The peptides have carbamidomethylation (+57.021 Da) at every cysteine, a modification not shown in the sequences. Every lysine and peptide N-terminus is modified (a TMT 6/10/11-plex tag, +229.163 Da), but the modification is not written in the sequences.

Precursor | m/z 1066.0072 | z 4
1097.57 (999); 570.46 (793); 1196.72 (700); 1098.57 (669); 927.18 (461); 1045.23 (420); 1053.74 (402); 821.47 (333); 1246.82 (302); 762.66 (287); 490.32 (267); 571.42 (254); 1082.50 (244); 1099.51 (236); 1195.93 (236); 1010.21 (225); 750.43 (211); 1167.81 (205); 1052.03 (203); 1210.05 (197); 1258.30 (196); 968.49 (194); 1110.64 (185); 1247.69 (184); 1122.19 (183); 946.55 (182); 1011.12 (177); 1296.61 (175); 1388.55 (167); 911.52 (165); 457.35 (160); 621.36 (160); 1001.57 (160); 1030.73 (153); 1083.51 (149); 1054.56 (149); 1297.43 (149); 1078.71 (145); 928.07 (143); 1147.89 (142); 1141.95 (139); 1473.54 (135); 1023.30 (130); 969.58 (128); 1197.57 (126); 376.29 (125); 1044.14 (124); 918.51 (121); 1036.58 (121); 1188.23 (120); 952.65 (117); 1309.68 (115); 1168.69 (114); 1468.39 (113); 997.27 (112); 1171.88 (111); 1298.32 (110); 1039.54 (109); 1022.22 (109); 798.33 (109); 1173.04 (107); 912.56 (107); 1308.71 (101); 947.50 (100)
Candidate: NILPDEGEPTDEETTGDISDSM(ox)DFVLLNFAEMNK, probability 99%
Theoretical neutral mass: 4260.0020 Da
Explained intensity: 52%
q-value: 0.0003
Source protein: Vacuolar protein sorting-associated protein 35 (VPS35, Q96QK1)
Residues: 159-192
Measured neutral mass: 4260.000 Da
Fragment assignments: 376.29 is y1, 457.35 is b2, 490.32 is y2, 570.46 is b3, 571.42 is b3 isotope, 621.36 is y3, 750.43 is y4, 821.47 is y5, 911.52 is b6, 912.56 is b6 isotope, 952.65 is y14 2+, 968.49 is y6 or b7, 1010.21 is y15 2+, 1022.22 is b17 2+, 1053.74 is y16 2+, 1078.71 is b18 2+, 1082.50 is y7, 1083.51 is y7 isotope, 1097.57 is b8, 1098.57 is b8 isotope, 1122.19 is b19 2+, 1167.81 is y18 2+, 1195.93 is y19 2+, 1246.82 is y20 2+, 1296.61 is b22 2+, 1308.71 is y9, 1468.39 is b25-H2O 2+

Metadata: The analysed material came from Homo sapiens. Conditions of this sample: fraction: 2. Protease used: trypsin. How were the spectra acquired? On Orbitrap Fusion Lumos, using CID. The fragment scans are low resolution (about ±0.5 m/z).